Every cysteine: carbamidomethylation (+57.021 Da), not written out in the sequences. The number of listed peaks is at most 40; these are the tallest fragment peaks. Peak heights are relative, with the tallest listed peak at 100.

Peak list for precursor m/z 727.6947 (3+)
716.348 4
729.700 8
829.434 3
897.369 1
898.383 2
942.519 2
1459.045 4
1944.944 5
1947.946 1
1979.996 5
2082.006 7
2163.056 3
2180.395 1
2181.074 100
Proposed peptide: VHCEELEK[hydroxyisobutyryl]QLIEFQHR
Est. probability: 40%
Neutral mass: 2180.062 Da
Peak assignments: y5 at 716.348; y6 at 829.434; b7 at 897.369; y7 at 942.519; y14 at 1944.944; y15 at 2082.006; p at 2181.074

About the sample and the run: Derived from Mus musculus. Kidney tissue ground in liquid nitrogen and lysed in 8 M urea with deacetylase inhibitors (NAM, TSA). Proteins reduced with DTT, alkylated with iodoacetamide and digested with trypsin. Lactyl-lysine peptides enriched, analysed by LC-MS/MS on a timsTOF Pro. Experimental condition: material: kidney. Proteolysis: trypsin. Acquisition instrument: timsTOF Pro. Where isotope peaks gave a fragment's charge, it was converted to its singly charged m/z.